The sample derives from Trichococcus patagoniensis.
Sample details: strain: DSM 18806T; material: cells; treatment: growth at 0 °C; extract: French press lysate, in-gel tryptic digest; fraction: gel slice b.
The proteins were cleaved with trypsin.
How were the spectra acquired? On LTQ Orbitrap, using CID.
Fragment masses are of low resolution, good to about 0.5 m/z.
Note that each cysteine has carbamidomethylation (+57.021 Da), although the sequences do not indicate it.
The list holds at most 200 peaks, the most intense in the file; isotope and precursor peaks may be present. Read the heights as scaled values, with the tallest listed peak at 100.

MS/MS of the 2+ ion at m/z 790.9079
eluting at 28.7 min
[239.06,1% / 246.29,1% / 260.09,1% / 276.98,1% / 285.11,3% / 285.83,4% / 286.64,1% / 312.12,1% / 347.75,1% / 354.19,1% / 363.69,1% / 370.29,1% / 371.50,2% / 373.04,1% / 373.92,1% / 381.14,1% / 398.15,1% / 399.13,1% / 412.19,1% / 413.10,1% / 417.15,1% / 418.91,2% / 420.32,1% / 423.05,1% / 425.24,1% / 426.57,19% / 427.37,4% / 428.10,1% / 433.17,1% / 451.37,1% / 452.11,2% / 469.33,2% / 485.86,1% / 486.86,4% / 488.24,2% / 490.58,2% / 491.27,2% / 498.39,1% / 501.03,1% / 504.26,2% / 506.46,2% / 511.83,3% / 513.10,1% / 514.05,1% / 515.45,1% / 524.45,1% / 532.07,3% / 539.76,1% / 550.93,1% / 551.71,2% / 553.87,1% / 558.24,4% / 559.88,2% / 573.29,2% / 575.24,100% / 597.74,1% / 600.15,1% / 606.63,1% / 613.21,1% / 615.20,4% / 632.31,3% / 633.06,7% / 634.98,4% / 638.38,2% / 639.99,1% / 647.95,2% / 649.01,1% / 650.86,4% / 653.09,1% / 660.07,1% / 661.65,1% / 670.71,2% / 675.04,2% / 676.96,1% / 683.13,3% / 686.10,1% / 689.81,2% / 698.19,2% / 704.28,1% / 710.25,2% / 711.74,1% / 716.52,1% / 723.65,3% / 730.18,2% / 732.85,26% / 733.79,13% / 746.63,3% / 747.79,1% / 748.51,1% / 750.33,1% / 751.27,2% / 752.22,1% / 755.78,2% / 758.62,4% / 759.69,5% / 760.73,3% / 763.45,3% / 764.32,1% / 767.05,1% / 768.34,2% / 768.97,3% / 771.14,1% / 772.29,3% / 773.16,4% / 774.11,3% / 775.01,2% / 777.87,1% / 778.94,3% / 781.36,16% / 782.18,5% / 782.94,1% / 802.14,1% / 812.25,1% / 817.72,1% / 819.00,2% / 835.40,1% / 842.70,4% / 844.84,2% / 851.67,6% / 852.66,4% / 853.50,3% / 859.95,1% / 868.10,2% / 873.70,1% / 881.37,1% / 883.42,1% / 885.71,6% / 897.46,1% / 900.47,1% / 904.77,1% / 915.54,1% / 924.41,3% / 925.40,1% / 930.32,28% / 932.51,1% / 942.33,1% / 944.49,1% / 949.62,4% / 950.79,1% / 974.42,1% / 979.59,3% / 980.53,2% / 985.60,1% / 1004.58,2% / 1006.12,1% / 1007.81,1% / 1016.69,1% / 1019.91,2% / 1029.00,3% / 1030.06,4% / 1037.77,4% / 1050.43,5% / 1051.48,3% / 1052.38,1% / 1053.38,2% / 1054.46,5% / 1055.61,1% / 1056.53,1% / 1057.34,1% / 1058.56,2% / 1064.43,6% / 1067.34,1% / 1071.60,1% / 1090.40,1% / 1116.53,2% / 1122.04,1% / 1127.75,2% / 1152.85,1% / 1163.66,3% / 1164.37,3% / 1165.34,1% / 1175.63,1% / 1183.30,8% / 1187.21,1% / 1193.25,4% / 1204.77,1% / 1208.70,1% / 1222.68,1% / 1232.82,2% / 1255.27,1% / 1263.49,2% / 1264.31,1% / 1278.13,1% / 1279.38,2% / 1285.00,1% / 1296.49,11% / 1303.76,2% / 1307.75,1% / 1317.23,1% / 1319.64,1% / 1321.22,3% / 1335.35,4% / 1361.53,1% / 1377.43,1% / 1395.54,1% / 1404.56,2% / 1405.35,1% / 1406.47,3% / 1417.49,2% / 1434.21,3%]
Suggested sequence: NAVIEQM(+15.99)DIYQLK - 90%
Chemical formula: C69H113N17O23S | Error: +6.1 ppm | Explained intensity: 5% | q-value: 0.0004 | Species: Trichococcus patagoniensis | Precursor neutral mass: 1579.801 Da | Order not fixed by the main ion series: N1-V3, E5-Y10, Q11-K13
Fragment matches:
1183.30,y9
1296.49,y10
285.11,b3
1193.25,b10
1417.49,b12-NH3